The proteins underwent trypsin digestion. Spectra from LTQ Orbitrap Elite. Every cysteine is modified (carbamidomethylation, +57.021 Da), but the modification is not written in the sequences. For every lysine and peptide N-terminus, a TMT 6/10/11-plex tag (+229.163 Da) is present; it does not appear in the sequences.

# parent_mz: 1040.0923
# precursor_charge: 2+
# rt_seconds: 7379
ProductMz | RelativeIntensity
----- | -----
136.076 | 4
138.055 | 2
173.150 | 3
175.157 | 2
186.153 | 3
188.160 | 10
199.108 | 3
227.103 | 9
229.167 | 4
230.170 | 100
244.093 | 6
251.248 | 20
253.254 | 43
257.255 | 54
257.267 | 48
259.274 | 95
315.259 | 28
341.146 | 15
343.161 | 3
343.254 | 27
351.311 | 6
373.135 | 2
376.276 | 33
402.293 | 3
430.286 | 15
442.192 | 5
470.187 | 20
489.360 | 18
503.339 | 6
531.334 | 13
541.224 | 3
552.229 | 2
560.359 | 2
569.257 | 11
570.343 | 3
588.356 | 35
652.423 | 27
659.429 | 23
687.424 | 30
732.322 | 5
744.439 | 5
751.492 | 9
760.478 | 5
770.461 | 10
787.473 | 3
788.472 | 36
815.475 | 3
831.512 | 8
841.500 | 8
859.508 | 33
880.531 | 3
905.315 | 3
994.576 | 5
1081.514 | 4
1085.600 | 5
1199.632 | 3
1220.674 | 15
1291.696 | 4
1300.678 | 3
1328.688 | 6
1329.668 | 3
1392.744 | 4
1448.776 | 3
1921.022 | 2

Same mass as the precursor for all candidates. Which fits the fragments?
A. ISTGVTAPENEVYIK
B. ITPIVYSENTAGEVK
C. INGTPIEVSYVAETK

The peptide is ISTGVTAPENEVYIK (A). Matching the b and y ions to the spectrum gives 17 for A, 2 for B and 2 for C.

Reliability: 99%
Fragment annotation:
immonium Y 136.076
internal PE-CO 199.108
internal PE 227.103
whole tag 230.170
internal EN 244.093
a1 315.259
internal PEN 341.146
internal NEV 343.161
b1 343.254
internal ENE 373.135
y1 376.276
a2 402.293
b2 430.286
internal PENE 470.187
y2 489.360
a3 503.339
b3 531.334
a4 560.359
internal PENEV 569.257
b4-H2O 570.343
b4 588.356
y3 652.423
a5 659.429
b5 687.424
internal PENEVY 732.322
y4 751.492
a6 760.478
b6-H2O 770.461
b6 788.472
a7 831.512
b7-H2O 841.500
b7 859.508
y5 880.531
y6 994.576
b9 1085.600
y8 1220.674
b11 1328.688
y10 1392.744